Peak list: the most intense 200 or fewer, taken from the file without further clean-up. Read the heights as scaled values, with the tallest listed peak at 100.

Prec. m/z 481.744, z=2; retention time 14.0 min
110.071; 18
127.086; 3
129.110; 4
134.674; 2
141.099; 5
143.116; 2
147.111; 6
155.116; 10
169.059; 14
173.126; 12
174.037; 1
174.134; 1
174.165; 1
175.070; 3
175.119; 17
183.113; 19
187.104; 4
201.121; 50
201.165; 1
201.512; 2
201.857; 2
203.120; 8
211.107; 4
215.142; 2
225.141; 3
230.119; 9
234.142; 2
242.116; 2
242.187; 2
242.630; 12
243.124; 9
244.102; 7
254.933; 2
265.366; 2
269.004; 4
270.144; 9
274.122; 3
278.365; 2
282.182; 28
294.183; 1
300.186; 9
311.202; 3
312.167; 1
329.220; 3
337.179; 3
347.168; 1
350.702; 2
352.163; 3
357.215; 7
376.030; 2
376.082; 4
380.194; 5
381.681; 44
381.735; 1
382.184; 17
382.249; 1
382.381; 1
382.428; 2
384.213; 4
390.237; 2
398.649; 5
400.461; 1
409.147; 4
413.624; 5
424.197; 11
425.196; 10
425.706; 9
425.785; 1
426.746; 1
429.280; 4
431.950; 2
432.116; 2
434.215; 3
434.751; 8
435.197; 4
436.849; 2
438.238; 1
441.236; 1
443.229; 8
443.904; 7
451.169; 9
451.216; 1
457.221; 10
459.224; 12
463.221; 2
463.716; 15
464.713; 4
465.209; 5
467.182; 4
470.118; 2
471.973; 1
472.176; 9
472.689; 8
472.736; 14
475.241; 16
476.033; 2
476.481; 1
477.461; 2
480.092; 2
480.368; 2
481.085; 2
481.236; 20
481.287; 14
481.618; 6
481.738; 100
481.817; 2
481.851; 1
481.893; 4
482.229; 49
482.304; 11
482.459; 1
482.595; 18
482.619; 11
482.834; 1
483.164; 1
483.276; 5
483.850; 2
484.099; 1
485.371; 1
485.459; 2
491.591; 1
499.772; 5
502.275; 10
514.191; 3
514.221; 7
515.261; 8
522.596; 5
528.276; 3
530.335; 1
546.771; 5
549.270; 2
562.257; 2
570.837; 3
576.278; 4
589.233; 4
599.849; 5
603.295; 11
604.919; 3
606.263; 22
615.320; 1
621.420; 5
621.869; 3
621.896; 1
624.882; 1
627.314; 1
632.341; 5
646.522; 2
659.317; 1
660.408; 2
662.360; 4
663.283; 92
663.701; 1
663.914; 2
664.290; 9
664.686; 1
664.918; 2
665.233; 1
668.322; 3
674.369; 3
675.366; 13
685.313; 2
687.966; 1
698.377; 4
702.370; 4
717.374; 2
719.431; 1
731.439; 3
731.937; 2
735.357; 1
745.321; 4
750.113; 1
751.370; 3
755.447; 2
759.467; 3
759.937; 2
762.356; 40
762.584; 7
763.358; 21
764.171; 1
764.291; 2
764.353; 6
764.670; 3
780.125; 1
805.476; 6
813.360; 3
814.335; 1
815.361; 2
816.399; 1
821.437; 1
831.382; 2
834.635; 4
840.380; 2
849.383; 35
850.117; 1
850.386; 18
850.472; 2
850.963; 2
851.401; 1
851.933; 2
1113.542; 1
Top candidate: ISVGGNMER, probability 0.90
PTMs: none
Elemental formula: C38H67N13O14S
Theoretical neutral mass: 961.4651 Da
Bonds covered: 7 of 8
Protein match: UDP-glucuronosyltransferase 2A3 (UGT2A3, Q6UWM9)
Residues: 172-180
Observed mass: 961.473 Da
Interpreted peaks: 173.126 a2, 175.119 y1, 183.113 b2-H2O, 201.121 b2, 282.182 b3-H2O, 300.186 b3, 357.215 b4, 381.681 y7++, 382.184 y7++ iso1, 435.197 y3, 472.736 precursor-H2O++, 481.738 precursor++, 528.276 b6, 589.233 y5-NH3, 606.263 y5, 659.317 b7, 663.283 y6, 664.290 y6 iso1, 745.321 y7-NH3, 762.356 y7, 763.358 y7 iso1, 831.382 y8-H2O, 849.383 y8, 850.386 y8 iso1

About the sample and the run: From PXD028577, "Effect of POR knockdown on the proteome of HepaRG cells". Material from Homo sapiens was analysed. Cells lysed in 8 M urea, reduced with DTT, alkylated with IAA, trypsin digested, desalted on C18. LC-MS/MS on 1290 HPLC with 6550 iFunnel QTOF, peptide mapping column, 60 min gradient, data-dependent acquisition. The sample: strain: HepaRG; material: differentiated HepaRG cells; genotype: vector control. The sample was digested using trypsin. Spectra were acquired on 6550 iFunnel Q-TOF LC/MS.